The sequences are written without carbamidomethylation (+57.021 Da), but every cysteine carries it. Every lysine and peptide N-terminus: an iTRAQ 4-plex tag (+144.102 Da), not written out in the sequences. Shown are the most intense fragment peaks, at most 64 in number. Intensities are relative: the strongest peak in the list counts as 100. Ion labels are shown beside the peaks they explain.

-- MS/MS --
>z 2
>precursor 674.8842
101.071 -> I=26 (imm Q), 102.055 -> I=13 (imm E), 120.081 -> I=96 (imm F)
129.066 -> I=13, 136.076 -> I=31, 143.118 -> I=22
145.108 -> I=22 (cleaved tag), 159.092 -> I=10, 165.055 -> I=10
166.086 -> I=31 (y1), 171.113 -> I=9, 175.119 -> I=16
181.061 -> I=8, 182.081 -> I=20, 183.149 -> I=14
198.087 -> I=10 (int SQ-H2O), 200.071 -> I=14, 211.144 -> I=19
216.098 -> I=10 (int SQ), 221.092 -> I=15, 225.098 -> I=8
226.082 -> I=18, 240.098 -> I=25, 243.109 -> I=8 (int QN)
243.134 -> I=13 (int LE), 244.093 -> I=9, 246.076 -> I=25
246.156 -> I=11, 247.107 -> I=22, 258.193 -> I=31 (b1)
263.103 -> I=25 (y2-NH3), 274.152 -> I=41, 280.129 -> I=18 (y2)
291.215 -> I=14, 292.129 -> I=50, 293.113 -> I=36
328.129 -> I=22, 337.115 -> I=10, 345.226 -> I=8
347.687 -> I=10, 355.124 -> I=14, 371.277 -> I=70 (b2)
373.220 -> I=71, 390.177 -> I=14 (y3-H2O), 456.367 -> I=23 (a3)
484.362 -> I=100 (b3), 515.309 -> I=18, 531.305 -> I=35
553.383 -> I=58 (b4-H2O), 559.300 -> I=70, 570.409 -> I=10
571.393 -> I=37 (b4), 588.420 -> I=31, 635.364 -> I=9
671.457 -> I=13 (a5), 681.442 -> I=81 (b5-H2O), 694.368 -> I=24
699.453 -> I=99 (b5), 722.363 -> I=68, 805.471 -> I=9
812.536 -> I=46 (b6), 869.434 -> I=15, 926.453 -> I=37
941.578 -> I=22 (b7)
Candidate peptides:
* LLLSQLEQNF 99%
Monoisotopic mass: 1347.7520 Da
Precursor mass error: +1.4 ppm
Share of listed intensity explained: 48%
Cleavages seen: 9 of 9
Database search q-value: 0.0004
Protein's organism: Mus musculus

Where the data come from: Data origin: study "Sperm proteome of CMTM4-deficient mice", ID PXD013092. Sampled organism(s): Mus musculus. Conditions of this sample: material: sperm; itraq mix: Cmtm4 knockout and wild type. Digest: trypsin. Note that the instrument was Q Exactive.